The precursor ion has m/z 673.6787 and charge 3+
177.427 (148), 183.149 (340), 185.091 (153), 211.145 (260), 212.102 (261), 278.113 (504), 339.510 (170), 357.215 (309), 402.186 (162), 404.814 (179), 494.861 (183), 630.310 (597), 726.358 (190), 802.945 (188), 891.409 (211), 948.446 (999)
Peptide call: YNVISGLPNIGFNPDDGVK
Assignment confidence: weak
Measured neutral mass: 2018.014 Da
Peak assignments: 630.310 = y6, 891.409 = y8, 948.446 = y9, 278.113 = b2, 183.149 = int(LP-CO), 211.145 = int(LP), 212.102 = int(PN), 357.215 = int(VISG)

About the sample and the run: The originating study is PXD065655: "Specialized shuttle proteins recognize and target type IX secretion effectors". The analysed material came from Flavobacterium johnsoniae. Sample details: strain: CJ1827 (streptomycin-resistant derivative of ATCC 17061); material: cell lysate; medium: Casitone Yeast Extract (CYE); extract: anti-GFP co-immunoprecipitation after DSSO cross-linking. Digest: trypsin. Instrument | Q Exactive Plus. Where isotope peaks gave a fragment's charge, it was converted to its singly charged m/z.